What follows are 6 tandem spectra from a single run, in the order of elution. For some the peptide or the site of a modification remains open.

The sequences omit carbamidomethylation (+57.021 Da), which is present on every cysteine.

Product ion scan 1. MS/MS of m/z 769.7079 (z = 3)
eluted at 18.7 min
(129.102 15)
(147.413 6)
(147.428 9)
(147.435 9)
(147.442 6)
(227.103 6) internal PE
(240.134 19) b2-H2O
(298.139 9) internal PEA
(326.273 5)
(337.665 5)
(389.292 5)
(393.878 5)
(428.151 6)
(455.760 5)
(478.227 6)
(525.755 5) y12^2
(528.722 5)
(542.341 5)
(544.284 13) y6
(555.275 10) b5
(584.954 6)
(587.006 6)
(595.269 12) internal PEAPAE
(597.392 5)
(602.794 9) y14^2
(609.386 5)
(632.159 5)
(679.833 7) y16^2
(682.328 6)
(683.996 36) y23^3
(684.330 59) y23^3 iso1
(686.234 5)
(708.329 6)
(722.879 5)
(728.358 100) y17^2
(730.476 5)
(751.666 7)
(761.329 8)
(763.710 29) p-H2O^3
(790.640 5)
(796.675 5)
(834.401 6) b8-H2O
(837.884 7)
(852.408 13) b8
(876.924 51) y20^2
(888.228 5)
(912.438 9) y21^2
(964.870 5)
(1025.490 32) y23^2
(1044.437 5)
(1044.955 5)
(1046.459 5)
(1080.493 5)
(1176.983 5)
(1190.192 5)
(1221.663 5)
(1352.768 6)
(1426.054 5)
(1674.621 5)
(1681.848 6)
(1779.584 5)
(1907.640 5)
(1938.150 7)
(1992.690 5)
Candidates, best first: {"EKPEAPAEPPGPGPGSGAHPGGSAR": "high, 90%"}
Theoretical neutral mass: 2306.1040 Da | Backbone bonds with an ion: 8 of 24 | Residues the ladder does not order: E1-K2, P3-E4, P6-E8, P10-G11, P12-G13, P14-H19, P20-R25

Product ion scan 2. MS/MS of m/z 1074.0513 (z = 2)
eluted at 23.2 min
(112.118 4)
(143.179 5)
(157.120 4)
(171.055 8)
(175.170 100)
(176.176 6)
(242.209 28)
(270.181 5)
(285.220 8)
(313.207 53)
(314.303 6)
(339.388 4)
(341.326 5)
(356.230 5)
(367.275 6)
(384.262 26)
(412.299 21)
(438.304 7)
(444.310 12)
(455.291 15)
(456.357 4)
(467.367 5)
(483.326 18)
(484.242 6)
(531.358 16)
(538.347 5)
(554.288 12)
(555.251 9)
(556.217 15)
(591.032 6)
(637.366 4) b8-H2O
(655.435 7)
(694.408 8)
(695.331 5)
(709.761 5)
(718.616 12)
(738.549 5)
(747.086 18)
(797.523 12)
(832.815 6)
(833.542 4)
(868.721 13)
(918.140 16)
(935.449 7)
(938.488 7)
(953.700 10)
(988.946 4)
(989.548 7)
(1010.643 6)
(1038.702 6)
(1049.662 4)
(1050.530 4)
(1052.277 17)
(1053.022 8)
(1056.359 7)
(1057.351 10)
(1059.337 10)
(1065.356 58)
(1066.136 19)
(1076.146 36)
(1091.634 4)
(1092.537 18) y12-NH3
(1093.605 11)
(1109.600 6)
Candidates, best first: {"AVAAVAATGPASAPGPGGGRSGPDR": "low, 60%", "anything else": "low, 40%"}

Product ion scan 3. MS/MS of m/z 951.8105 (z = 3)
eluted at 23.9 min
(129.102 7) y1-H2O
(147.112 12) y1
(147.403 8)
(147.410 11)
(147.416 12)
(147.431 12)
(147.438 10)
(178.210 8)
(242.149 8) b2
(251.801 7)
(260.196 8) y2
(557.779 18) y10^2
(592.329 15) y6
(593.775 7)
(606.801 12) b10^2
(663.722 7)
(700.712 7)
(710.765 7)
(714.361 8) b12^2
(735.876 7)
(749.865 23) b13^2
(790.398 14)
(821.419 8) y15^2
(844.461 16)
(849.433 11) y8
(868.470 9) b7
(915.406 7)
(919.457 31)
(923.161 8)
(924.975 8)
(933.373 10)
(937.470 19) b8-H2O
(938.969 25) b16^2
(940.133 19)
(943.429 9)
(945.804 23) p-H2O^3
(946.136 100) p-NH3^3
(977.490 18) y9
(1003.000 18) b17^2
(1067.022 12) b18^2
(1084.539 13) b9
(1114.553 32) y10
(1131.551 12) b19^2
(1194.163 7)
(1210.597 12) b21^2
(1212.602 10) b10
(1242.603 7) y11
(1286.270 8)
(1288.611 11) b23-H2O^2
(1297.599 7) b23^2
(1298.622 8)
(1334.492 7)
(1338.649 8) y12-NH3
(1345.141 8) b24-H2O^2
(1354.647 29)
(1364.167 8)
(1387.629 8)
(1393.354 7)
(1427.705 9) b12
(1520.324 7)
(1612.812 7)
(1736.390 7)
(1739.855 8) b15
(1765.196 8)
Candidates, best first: {"LQQDRLNSEQSQALQHQQETGSSLK": "very high, 99%"}
Theoretical neutral mass: 2852.4013 Da | Backbone bonds with an ion: 15 of 24 | Residues the ladder does not order: L1-Q2, Q3-N7, S8-E9, S11-Q12, T20-G21

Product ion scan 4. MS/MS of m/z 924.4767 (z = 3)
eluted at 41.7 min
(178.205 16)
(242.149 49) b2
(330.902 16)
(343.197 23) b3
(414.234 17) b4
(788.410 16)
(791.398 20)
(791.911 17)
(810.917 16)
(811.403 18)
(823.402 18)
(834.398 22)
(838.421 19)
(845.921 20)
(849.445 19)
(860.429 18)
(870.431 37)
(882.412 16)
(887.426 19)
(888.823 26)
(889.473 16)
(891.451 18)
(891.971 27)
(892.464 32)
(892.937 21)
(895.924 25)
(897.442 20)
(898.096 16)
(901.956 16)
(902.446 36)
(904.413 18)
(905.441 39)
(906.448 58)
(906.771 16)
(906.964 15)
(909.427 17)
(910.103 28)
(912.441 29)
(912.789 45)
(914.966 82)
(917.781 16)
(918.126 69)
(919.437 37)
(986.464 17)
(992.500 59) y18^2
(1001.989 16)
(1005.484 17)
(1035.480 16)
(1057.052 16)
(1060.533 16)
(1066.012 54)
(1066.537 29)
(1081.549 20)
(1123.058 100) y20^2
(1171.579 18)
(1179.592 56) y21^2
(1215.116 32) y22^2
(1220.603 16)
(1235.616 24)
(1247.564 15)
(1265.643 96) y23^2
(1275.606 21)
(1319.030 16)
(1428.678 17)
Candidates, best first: {"LQTALNFSDTVGAVCLPAKEQHFPK": "high, 90%"}
Theoretical neutral mass: 2770.4112 Da | Backbone bonds with an ion: 5 of 24 | Residues the ladder does not order: L1-Q2, N6-F7, S8-K25

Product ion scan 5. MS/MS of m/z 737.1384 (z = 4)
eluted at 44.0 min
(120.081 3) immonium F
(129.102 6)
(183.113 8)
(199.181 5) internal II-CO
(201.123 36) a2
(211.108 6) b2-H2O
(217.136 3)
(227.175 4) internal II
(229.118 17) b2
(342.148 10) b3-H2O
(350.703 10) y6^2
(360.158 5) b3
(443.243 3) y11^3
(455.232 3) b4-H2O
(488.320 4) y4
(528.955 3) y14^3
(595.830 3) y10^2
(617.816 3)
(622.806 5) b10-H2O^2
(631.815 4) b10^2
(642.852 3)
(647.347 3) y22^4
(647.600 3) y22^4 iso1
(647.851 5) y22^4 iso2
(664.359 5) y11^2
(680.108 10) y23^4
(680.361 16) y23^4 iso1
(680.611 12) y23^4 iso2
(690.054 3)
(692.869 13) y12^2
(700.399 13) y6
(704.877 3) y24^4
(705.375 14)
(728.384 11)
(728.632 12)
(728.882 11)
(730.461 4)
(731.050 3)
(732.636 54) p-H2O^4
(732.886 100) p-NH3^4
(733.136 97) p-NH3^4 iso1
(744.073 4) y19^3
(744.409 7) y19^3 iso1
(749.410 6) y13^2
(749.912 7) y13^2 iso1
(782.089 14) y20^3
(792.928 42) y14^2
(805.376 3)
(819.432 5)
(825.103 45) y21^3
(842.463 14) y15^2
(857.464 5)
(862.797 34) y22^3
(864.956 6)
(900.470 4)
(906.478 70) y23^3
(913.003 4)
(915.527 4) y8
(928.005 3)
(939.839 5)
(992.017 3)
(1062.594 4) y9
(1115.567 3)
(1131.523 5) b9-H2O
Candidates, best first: {"EVMLENYRNLVSLGHQFSKPDIISR": "very high, 99%"}
Theoretical neutral mass: 2944.5229 Da | Backbone bonds with an ion: 16 of 24 | Residues the ladder does not order: Y7-L10, S18-K19, P20-D21, I22-R25

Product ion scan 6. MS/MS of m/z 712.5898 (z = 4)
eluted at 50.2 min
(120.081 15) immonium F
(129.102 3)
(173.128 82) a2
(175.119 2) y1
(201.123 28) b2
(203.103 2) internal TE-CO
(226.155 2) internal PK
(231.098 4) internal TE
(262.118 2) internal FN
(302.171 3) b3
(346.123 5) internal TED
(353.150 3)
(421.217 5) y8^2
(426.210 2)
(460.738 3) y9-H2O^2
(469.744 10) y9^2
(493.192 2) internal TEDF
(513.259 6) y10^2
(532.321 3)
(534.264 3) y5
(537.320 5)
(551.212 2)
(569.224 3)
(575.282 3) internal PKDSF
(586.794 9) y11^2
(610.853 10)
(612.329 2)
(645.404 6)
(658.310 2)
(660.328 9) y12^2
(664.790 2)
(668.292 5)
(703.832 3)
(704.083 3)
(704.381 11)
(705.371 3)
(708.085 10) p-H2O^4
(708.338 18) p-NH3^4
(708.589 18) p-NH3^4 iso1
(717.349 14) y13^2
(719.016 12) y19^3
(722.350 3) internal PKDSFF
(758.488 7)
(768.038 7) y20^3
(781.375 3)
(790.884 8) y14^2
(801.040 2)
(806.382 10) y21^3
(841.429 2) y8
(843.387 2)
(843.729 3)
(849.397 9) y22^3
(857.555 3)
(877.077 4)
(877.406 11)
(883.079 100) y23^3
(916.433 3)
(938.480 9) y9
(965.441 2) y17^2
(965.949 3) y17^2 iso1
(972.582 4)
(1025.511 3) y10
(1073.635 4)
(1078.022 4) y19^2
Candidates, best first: {"TVTEDFPKDSFFNFFSPHGITSNGR": "very high, 99%"}
Theoretical neutral mass: 2846.3300 Da | Backbone bonds with an ion: 15 of 24 | Residues the ladder does not order: T1-V2, P7-K8, D9-F11, H18-I20, T21-G24

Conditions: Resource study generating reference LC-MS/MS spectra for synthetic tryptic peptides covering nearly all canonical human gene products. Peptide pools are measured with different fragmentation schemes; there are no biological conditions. The sample: run type: standard. For these spectra the fragmentation method was HCD. No biological sample was used; the peptides were synthesised.